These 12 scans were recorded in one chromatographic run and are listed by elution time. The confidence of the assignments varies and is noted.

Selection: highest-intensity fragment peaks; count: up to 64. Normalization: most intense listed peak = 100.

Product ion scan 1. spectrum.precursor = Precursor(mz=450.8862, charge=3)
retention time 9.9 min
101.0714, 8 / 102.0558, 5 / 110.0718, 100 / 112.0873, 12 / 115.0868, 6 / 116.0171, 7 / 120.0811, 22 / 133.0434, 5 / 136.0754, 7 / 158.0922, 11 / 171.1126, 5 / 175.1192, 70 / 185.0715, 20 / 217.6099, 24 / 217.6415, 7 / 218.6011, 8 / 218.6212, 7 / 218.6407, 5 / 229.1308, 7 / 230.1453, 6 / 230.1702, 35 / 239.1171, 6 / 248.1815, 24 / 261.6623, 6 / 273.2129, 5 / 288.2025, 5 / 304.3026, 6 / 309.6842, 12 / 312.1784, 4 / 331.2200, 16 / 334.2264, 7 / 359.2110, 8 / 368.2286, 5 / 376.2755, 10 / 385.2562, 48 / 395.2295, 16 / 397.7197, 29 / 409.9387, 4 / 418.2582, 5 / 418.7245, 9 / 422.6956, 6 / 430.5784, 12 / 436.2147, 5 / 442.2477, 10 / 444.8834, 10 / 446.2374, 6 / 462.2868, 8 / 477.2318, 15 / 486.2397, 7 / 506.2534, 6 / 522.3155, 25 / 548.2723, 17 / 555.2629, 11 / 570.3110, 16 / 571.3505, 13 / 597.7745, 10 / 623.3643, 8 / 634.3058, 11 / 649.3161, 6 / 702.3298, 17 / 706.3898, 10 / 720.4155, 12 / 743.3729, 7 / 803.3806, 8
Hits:
- (+229.16)-SC(+57.02)ATFS(-18.01)SSHR, probability 75%
- (+229.16)-SC(+57.02)ATFSS(-18.01)SHR, probability 5%
- (+229.16)-SC(+57.02)ATFSSS(-18.01)HR, probability 5%
These differ only in where the modification sits.
Fragment matches, assuming the first: {"imm H": 110.0718, "imm R-NH3": 112.0873, "imm F": 120.0811, "imm C(cam)": 133.0434, "y1-NH3": 158.0922, "y1": 175.1192, "cleaved tag": 230.1702, "y2": 312.1784, "p-H2O 3+": 444.8834, "b2": 477.2318, "y4": 486.2397, "b3": 548.2723, "y5": 555.2629, "b4": 649.3161, "y6": 702.3298, "y7": 803.3806}

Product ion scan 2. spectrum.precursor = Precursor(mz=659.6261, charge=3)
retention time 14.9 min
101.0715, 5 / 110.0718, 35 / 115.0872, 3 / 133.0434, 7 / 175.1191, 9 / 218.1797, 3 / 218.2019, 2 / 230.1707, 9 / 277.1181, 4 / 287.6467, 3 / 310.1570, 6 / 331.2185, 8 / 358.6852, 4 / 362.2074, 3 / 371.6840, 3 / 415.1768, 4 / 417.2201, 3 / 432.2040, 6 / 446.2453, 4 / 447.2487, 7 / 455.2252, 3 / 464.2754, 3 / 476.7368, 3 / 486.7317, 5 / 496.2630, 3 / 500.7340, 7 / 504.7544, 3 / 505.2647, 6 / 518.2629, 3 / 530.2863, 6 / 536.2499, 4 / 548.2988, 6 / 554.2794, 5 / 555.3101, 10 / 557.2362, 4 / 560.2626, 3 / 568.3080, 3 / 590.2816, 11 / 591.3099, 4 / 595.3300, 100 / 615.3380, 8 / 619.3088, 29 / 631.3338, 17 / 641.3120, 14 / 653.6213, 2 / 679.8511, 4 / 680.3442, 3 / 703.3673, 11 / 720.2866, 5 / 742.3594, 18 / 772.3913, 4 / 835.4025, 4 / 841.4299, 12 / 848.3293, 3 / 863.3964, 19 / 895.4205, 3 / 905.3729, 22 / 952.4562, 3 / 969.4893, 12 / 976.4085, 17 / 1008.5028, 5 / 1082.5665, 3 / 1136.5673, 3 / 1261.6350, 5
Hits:
- (+229.16)-C(+57.02)AELC(+57.02)HAGQC(+57.02)QPC(+57.02)R picked at isotope +1, probability 99%
Fragment matches: {"imm Q": 101.0715, "imm H": 110.0718, "imm C(cam)": 133.0434, "y1": 175.1191, "cleaved tag": 230.1707, "a1": 362.2074, "y3-NH3": 415.1768, "y3": 432.2040, "b6 2+": 500.7340, "b7 2+": 536.2499, "y9 2+": 557.2362, "y4": 560.2626, "b3": 590.2816, "p-NH3 3+": 653.6213, "b4": 703.3673, "y5": 720.2866, "a5": 835.4025, "b5": 863.3964, "y7": 905.3729, "y8": 976.4085}

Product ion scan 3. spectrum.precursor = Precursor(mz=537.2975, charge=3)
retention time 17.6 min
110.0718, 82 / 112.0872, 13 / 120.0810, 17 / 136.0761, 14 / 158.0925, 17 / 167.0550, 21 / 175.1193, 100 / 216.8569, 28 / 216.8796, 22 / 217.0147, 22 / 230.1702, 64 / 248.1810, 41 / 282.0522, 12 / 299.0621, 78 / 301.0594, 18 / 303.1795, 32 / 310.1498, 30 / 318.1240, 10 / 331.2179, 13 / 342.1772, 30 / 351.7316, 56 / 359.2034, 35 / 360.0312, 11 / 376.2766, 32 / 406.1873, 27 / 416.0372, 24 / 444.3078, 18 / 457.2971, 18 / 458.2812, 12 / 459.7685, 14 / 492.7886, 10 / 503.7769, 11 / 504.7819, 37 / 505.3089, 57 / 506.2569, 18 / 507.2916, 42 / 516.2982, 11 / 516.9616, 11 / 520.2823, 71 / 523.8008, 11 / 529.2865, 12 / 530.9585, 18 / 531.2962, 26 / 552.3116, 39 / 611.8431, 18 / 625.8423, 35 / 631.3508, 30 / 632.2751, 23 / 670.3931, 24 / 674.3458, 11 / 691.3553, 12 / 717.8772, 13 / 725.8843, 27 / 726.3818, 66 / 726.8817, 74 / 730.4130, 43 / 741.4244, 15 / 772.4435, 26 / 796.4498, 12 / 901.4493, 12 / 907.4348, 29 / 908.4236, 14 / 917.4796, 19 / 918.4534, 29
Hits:
- (+229.16)-K(+229.16)DSEQGFPSR picked at isotope +1, probability 98%
Fragment matches: {"imm R-NH3": 112.0872, "imm F": 120.0810, "y1-NH3": 158.0925, "y1": 175.1193, "cleaved tag": 230.1702, "y3-NH3": 342.1772, "b2 2+": 351.7316, "y3": 359.2034, "b4 2+": 459.7685, "b5 2+": 523.8008, "p-H2O 3+": 530.9585, "p-NH3 3+": 531.2962, "b6 2+": 552.3116, "b7 2+": 625.8423, "y6": 691.3553, "b9 2+": 717.8772, "y8": 907.4348}

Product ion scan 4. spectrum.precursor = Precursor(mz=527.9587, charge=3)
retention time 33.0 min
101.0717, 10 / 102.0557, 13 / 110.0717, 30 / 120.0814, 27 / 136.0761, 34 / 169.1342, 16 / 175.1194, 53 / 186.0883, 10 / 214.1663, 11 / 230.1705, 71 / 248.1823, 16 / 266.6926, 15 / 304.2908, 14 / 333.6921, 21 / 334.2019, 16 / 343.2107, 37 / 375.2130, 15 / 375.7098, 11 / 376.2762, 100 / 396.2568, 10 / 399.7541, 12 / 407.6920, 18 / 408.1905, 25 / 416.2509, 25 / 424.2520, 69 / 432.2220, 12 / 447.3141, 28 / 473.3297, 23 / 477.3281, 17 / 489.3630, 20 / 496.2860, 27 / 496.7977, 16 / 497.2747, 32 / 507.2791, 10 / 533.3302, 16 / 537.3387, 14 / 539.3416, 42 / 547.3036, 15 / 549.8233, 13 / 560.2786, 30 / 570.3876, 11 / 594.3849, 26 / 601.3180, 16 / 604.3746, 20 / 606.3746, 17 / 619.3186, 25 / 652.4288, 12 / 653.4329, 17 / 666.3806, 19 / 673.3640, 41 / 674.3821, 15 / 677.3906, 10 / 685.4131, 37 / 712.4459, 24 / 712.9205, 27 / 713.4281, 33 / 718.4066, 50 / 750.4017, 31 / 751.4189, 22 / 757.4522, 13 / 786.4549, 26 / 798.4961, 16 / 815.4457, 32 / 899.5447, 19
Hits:
- (+229.16)-GHLETPVW(+15.99)IER, probability 45%
- something else, probability 55%
Fragment matches: {"imm E": 102.0557, "imm H": 110.0717, "y1": 175.1194, "cleaved tag": 230.1705, "b4 2+": 333.6921, "b5-H2O 2+": 375.2130, "a2": 396.2568, "b2": 424.2520, "b3": 537.3387, "y4-H2O": 601.3180, "y4": 619.3186, "b4": 666.3806, "y6": 815.4457}

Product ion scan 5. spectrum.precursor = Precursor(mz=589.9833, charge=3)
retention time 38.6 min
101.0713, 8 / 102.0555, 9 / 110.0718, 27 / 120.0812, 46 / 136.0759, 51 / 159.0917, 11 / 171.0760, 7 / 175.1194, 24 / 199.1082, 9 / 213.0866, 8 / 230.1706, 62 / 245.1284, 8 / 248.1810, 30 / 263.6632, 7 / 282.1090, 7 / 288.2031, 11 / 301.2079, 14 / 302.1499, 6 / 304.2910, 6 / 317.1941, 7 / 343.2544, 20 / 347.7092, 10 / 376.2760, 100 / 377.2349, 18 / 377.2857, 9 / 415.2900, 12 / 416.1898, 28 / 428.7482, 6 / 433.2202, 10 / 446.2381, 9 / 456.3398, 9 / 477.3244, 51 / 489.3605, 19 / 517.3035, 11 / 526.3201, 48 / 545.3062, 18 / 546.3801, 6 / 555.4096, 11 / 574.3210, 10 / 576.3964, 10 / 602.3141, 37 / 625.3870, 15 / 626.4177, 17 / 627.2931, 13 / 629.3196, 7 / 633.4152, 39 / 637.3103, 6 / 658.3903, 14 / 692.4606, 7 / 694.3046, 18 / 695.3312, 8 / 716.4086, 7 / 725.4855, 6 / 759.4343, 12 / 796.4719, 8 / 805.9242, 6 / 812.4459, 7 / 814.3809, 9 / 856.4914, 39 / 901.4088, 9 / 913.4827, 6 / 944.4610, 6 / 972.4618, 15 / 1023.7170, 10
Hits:
- (+229.16)-EGWPN(+0.98)SAYGVTK(+229.16), probability 95%
Fragment matches: {"imm E": 102.0555, "imm Y": 136.0759, "imm W": 159.0917, "cleaved tag": 230.1706, "y1": 376.2760, "y2": 477.3244, "a3": 574.3210, "y3": 576.3964, "b3": 602.3141, "y4": 633.4152, "y5": 796.4719, "b7": 972.4618}

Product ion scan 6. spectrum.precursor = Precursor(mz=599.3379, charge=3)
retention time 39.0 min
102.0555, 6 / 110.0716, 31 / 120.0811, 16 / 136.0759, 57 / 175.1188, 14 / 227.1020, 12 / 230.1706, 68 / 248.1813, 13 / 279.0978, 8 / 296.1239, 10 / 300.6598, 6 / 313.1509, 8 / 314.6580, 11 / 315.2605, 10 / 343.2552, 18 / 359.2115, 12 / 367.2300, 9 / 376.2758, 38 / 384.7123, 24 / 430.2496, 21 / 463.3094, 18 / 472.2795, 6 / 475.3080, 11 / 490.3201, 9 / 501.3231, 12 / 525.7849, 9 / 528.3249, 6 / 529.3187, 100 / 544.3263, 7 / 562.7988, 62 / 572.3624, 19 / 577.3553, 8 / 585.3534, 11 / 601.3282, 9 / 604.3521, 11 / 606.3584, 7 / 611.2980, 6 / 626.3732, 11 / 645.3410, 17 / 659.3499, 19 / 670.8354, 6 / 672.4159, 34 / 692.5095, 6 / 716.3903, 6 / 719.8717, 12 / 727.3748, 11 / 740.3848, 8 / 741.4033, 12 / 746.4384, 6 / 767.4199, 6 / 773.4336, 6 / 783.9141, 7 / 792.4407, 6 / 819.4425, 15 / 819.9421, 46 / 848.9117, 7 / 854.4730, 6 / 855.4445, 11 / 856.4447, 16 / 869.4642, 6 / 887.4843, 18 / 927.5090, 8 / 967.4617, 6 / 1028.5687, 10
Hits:
- (+229.16)-LITDLQDQNQK(+229.16), carrying a sodium ion in place of a proton (+21.982 Da) at an undetermined site, probability 90%
Fragment matches: {"cleaved tag": 230.1706, "a1": 315.2605, "b1": 343.2552, "y1": 376.2758, "y7 2+": 562.7988, "y9 2+": 670.8354, "b4": 672.4159, "y10 2+": 727.3748, "y4": 746.4384}

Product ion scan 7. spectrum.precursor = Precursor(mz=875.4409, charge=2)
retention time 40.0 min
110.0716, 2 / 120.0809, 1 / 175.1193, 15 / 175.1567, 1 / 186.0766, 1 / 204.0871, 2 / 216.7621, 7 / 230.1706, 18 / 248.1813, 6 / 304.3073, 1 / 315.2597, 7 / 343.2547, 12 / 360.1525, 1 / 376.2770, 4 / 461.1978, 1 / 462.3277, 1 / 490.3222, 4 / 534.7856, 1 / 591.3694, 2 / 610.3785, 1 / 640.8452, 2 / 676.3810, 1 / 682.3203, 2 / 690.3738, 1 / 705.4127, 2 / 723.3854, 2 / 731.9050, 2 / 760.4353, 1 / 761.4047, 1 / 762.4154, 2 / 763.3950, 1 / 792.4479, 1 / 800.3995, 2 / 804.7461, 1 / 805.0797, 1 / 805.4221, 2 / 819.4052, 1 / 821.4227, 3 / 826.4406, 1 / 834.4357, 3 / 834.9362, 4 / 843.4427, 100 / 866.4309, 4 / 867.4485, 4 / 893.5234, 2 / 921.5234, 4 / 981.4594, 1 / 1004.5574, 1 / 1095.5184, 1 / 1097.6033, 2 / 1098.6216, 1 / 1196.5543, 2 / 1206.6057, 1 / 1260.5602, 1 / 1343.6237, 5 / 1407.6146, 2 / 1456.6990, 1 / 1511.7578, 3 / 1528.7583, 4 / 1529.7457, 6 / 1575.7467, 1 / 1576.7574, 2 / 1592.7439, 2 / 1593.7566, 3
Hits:
- (+229.16)-IFTNSLM(+31.99)FGTSDR, probability 90%
Fragment matches: {"imm F": 120.0809, "y1": 175.1193, "cleaved tag": 230.1706, "a1": 315.2597, "b1": 343.2547, "y3-NH3": 360.1525, "y4-NH3": 461.1978, "a2": 462.3277, "b2": 490.3222, "b3": 591.3694, "y6": 682.3203, "b4": 705.4127, "b5": 792.4479, "p-H2O 2+": 866.4309, "y11": 1260.5602, "y12": 1407.6146, "b12": 1575.7467, "b12 M+1": 1576.7574}

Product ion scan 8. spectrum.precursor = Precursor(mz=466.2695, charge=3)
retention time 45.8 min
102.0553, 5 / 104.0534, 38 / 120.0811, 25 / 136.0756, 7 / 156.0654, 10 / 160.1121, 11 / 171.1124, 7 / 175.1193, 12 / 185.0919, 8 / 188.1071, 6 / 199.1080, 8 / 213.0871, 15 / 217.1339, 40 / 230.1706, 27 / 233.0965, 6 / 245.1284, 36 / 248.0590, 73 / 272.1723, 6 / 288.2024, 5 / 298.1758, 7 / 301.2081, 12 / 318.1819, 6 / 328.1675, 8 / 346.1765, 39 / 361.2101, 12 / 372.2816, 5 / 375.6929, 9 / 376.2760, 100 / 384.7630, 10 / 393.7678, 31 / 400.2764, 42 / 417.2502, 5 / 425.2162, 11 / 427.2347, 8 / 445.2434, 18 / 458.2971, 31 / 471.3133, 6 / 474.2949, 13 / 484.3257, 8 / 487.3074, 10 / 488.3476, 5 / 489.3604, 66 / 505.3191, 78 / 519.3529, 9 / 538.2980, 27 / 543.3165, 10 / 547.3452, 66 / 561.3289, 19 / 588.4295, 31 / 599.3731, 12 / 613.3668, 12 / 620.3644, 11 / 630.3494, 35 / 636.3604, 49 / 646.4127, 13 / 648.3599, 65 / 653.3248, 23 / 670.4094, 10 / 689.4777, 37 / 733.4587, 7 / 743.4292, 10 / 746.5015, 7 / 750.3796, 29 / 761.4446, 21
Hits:
- (+229.16)-AVFVPDIYSR picked at isotope +1, probability 98%
Fragment matches: {"imm F": 120.0811, "imm Y": 136.0756, "y1": 175.1193, "cleaved tag": 230.1706, "b1": 301.2081, "a2": 372.2816, "y6 2+": 375.6929, "b2": 400.2764, "y3": 425.2162, "a3": 519.3529, "y4": 538.2980, "b3": 547.3452, "b4": 646.4127, "y5": 653.3248, "y6": 750.3796}
Probable second peptide in the scan: (+229.16)-MLSSIMEK(+229.16) [z=3] - y1 376.2760, b2 474.2949, y2 505.3191, b3 561.3289, y3 636.3604, b4 648.3599, b5 761.4446

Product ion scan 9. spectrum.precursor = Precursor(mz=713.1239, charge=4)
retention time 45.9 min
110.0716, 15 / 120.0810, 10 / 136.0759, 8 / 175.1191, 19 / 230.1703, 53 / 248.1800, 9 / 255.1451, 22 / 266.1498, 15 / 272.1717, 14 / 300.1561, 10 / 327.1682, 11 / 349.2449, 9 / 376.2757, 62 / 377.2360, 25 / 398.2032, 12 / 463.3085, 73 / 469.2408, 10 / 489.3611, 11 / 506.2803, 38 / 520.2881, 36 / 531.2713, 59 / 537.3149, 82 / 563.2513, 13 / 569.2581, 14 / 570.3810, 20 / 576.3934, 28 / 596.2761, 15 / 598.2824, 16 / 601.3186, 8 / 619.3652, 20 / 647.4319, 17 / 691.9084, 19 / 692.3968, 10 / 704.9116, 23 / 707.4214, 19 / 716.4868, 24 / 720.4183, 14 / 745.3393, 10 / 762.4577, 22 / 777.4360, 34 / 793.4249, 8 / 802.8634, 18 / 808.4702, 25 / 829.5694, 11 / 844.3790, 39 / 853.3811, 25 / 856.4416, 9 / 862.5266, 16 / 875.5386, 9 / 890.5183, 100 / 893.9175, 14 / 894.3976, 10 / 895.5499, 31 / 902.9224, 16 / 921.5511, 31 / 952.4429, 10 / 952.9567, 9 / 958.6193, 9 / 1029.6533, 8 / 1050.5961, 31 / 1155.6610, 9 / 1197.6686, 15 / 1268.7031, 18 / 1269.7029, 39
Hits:
- (+229.16)-QQN(+0.98)SHGGFSSTQDTVVALDALSK(+229.16), probability 75%
- (+229.16)-Q(+0.98)QNSHGGFSSTQDTVVALDALSK(+229.16), probability 10%
- (+229.16)-QQ(+0.98)NSHGGFSSTQDTVVALDALSK(+229.16), probability 10%
These differ only in where the modification sits.
Fragment matches, assuming the first: {"imm H": 110.0716, "imm F": 120.0810, "cleaved tag": 230.1703, "internal-ALD": 300.1561, "y1": 376.2757, "y2": 463.3085, "y3": 576.3934, "b3": 601.3186, "y4": 647.4319, "b12 2+": 745.3393, "y5": 762.4577, "b13 2+": 802.8634, "b14-H2O 2+": 844.3790, "b14 2+": 853.3811, "y6": 875.5386, "b15-H2O 2+": 893.9175, "b15-NH3 2+": 894.3976, "b15 2+": 902.9224, "b16 2+": 952.4429}

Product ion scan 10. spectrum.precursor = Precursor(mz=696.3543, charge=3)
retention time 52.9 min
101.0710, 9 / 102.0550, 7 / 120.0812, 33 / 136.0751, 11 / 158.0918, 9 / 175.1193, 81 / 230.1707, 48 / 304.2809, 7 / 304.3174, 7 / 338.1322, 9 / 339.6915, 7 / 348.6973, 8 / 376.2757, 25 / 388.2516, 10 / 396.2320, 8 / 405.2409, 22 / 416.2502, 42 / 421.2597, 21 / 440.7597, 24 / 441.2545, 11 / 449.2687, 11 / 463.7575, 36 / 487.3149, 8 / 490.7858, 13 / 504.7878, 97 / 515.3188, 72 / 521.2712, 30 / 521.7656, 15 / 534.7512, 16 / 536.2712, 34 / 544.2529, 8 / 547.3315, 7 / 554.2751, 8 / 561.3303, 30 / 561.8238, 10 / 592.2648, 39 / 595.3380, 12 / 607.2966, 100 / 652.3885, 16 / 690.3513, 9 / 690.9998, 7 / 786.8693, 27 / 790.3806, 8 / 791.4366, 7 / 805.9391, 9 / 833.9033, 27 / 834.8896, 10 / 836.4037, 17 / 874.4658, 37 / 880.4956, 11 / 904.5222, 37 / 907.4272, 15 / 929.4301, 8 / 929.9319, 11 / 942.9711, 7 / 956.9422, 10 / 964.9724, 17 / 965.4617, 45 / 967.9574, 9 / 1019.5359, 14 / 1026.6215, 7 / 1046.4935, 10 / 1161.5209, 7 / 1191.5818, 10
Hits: unassigned

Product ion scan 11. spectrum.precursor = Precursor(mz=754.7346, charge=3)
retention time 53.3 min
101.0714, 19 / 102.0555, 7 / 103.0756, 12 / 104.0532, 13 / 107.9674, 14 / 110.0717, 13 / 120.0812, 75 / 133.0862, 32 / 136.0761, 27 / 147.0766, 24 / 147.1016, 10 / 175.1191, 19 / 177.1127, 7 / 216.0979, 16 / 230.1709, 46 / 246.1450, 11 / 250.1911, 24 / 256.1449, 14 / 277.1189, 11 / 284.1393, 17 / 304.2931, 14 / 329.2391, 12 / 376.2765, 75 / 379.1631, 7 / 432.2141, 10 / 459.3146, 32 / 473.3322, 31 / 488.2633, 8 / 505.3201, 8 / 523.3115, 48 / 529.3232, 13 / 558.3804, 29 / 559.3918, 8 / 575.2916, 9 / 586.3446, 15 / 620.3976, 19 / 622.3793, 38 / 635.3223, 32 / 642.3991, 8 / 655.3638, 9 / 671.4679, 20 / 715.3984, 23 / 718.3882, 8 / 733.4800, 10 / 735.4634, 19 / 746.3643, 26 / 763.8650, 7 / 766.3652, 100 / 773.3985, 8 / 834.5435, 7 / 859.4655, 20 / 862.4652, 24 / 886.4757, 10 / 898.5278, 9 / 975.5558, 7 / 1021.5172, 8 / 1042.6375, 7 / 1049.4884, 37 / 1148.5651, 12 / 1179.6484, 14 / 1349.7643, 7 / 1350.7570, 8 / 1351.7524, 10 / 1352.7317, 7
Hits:
- (+229.16)-EEFMPWVSQYLVM(+15.99)K(+229.16) picked at isotope +1, probability 99%
Fragment matches: {"imm Q": 101.0714, "imm E": 102.0555, "imm M": 104.0532, "imm F": 120.0812, "imm Y": 136.0761, "cleaved tag": 230.1709, "y1": 376.2765, "internal-SQY": 379.1631, "y2-CH4SO": 459.3146, "y2": 523.3115, "y3-CH4SO": 558.3804, "y3": 622.3793, "b3": 635.3223, "y4-CH4SO": 671.4679, "y4": 735.4634, "b4": 766.3652, "y5": 898.5278, "b6": 1049.4884, "b7": 1148.5651}

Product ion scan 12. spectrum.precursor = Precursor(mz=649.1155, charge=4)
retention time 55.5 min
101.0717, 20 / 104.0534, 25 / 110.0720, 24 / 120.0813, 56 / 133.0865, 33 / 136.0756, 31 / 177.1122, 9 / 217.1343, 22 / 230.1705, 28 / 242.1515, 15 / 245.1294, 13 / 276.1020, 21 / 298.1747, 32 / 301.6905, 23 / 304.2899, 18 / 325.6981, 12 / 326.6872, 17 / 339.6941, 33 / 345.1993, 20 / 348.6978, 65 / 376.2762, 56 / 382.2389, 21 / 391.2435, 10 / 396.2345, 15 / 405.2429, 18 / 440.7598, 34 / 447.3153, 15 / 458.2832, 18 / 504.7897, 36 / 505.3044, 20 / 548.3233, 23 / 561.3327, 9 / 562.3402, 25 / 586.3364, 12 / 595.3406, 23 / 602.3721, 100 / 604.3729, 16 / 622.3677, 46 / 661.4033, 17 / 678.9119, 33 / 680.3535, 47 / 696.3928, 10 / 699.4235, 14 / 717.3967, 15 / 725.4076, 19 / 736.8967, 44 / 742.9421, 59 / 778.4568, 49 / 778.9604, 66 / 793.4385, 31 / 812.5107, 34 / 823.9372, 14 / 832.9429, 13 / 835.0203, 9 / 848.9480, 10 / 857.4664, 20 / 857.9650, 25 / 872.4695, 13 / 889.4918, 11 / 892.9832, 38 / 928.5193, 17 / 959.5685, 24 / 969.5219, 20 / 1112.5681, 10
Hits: no peptide assigned

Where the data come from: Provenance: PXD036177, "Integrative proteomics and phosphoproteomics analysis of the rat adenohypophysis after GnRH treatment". The analysed material came from Rattus norvegicus. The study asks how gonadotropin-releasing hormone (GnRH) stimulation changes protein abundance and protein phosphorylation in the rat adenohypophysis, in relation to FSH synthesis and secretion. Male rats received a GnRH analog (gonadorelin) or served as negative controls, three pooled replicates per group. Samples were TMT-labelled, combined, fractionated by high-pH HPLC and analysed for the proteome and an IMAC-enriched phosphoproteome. Conditions of this sample: material: adenohypophysis; multiplexed conditions: negative control and GnRH (gonadorelin) treated. The proteins were cleaved with trypsin. Precursors were fragmented using HCD; instrument: Q Exactive HF.